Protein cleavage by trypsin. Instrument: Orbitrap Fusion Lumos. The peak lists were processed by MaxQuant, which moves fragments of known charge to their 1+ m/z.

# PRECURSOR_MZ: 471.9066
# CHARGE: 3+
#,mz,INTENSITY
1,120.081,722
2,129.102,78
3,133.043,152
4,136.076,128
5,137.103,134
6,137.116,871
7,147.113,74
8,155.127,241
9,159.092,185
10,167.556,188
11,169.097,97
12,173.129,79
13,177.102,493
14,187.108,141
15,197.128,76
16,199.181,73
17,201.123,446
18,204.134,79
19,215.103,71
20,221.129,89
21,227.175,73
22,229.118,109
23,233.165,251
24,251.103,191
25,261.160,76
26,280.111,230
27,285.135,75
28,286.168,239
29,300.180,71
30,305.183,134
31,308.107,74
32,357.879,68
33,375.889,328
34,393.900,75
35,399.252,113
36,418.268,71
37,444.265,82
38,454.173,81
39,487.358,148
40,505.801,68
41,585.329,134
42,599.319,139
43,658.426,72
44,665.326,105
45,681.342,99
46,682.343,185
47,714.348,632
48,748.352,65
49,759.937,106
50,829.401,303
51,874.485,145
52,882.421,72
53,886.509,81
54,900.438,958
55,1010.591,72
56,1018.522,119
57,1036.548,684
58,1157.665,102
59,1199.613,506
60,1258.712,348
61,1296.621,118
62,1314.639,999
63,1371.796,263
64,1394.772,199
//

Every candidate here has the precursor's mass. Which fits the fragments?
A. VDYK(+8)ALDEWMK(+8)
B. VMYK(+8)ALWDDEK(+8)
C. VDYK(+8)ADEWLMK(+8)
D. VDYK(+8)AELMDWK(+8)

C, which is VDYK(+8)ADEWLMK(+8).

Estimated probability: 99%
Fragment annotation: 1314.639 y10; 900.438 y7; 137.116 y1-H2O; 1036.548 y8; 1199.613 y9; 829.401 y6; 155.127 y1; 286.168 y2; 159.092 W immonium; 187.108 a2; 585.329 y4; 136.076 Y immonium; 1296.621 y10-H2O; 399.252 y3; 882.421 y7-H2O; 215.103 b2